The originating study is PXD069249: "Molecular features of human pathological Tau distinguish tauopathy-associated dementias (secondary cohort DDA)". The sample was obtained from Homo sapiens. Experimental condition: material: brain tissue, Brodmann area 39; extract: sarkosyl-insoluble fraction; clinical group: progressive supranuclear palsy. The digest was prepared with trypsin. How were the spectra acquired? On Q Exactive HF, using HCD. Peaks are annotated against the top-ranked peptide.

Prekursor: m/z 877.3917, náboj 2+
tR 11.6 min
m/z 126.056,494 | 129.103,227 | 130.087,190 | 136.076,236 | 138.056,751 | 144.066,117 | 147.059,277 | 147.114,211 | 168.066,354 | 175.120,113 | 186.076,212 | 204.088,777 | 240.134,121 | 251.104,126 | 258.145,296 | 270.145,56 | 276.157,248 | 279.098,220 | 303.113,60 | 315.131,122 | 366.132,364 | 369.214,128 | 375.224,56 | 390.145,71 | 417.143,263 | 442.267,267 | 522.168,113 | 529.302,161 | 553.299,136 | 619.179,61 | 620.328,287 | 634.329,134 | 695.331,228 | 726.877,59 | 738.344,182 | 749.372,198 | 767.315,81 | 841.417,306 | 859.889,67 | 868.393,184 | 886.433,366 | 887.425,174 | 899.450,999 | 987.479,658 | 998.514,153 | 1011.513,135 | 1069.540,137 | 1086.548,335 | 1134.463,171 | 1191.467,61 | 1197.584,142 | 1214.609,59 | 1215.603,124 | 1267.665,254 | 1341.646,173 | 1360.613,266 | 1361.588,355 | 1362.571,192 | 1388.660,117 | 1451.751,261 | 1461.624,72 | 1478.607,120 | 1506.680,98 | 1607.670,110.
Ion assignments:
ion	m/z
y1	147.114
y2	276.157
y3	375.224
y6	620.328
y7	749.372
y8	886.433
y9	987.479
y10	1086.548
y11	1214.609
y12	1388.660
y13 2+	738.344
b2	279.098
b3	366.132
b6	767.315
b9	1134.463
b10	1191.467
b14	1607.670
y1-H2O	129.103
y1-NH3	130.087
y2-H2O	258.145
y11-NH3	1197.584
b4-H2O	522.168
a2	251.104
parent-H2O 2+	868.393
SC[Propionamide]Q internal	390.145
immonium Y	136.076
Putative peptide: S[Formyl]YSC[Propionamide]QVTHEGSTVEK
Probability correct: 0.85
Modified residues: formylation on S1 and propionamide on C4 | Theoretical neutral mass: 1752.7625 Da | Precursor mass error: +3.6 ppm | Explained intensity: 38% | Bonds covered: 12 of 14 | Precursor neutral mass: 1752.769 Da | Order not shown by the fragments: S1-Y2, S11-T12